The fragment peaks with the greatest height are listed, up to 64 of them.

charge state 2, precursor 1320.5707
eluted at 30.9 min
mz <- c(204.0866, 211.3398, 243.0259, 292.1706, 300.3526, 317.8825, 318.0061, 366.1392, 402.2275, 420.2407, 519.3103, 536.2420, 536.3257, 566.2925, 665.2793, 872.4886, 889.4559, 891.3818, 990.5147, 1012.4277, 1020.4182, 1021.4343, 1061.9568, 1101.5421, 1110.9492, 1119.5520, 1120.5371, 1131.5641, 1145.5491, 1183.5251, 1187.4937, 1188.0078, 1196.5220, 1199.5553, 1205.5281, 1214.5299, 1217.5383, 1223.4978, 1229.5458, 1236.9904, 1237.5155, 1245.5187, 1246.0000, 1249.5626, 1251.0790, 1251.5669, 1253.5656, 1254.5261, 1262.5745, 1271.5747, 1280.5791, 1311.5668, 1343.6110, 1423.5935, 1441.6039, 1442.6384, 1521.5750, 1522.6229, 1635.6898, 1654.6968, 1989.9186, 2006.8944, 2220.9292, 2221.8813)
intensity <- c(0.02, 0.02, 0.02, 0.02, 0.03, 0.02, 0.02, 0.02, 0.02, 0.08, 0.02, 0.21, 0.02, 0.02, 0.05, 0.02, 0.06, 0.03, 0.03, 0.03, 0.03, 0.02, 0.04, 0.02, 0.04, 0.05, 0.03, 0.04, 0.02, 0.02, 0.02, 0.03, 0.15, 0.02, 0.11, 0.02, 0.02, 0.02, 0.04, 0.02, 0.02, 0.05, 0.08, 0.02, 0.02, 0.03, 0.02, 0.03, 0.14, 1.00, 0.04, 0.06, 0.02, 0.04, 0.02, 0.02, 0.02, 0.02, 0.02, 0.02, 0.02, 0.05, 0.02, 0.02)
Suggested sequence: R(+6)EEDEPEER(+6)S(ph)GDETPGSEVPGDK(+4)
Confidence: high, 99%
Also possible: none in contention
Modified residues: a heavy SILAC label on R1, a heavy SILAC label on R9, phosphorylation on S10 and a SILAC label on K23
Theoretical neutral mass: 2639.1213 Da
Explained intensity: 68%
Observed mass: 2639.127 Da
Order not shown by the fragments: R1-E2, E3-D4, P6-E7, R9-D12, P15-E18, P20-G21
Matched peaks: b2 292.1706 | y4-H2O 402.2275 | y4 420.2407 | y5 519.3103 | b4 536.2420 | b5 665.2793 | y9 889.4559 | b7 891.3818 | y10 990.5147 | b18-H3PO4^2 1012.4277 | b8 1020.4182 | b19-H3PO4^2 1061.9568 | y11-H2O 1101.5421 | b19^2 1110.9492 | y11 1119.5520 | b21^2 1188.0078 | b22-H3PO4^2 1196.5220 | y12-NH3 1217.5383 | b22-NH3^2 1236.9904 | b22^2 1245.5187 | b10-H3PO4 1251.5669 | parent-H3PO4^2 1271.5747 | parent-H2O^2 1311.5668 | b12-H3PO4 1423.5935 | b12 1521.5750 | y19-H3PO4 2006.8944 | b19 2220.9292

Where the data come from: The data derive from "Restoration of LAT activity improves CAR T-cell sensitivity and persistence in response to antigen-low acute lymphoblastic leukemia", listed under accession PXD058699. Sample source (organism): Homo sapiens. Experimental condition: strain: Jurkat (CD22BBz CAR clone) co-incubated with NALM6; material: cells; time: 15 min co-incubation; extract: phosphopeptides (TiO2 and Fe-NTA enrichment); fraction: high pH fraction 6. Digestion was done with trypsin. Mass spectrometer Q Exactive HF-X, fragmentation HCD.